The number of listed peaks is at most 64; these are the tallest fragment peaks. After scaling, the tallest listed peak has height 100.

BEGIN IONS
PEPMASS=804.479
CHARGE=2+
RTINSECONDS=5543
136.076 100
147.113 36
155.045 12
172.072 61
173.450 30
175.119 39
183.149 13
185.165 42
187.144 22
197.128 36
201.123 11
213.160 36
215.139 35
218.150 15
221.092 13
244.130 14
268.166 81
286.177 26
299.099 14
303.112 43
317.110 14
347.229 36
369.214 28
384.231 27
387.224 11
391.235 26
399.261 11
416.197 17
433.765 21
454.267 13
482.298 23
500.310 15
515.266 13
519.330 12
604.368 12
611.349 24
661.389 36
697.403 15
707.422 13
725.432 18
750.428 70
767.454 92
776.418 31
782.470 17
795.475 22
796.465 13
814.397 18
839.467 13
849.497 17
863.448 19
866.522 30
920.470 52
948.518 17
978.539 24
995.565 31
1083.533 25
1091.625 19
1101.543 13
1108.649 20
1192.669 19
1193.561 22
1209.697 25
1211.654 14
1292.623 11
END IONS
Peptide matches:
- LTALTIEVPPLRER, 99%
PTMs: none
Calculated monoisotopic mass: 1606.9406 Da
Matched intensity: 41%
Bonds covered: 8 of 13
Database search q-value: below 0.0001
Protein: Sigma-54 interaction domain protein (atoC, D5RBS7)
Measured neutral mass: 1606.943 Da
Stretches of unproven order: L1-T2, P9-E13
Annotated peaks: 175.119 [y1], 187.144 [a2], 197.128 [b2-H2O], 215.139 [b2], 268.166 [b3-H2O], 286.177 [b3], 387.224 [int. TALT], 399.261 [b4], 433.765 [y7(2+)], 482.298 [b5-H2O], 500.310 [b5], 750.428 [y6-NH3], 767.454 [y6], 795.475 [precursor-H2O(2+)], 849.497 [y7-NH3], 866.522 [y7], 978.539 [y8-NH3], 995.565 [y8], 1091.625 [y9-NH3], 1108.649 [y9], 1192.669 [y10-NH3], 1209.697 [y10]

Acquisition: The sample is from Fusobacterium nucleatum subsp. nucleatum ATCC 23726. Experimental condition: strain: ATCC 23726; material: cells; genome: NZ_CP028109.1. Digestion enzyme: trypsin. Spectra were recorded on Orbitrap Fusion using HCD fragmentation.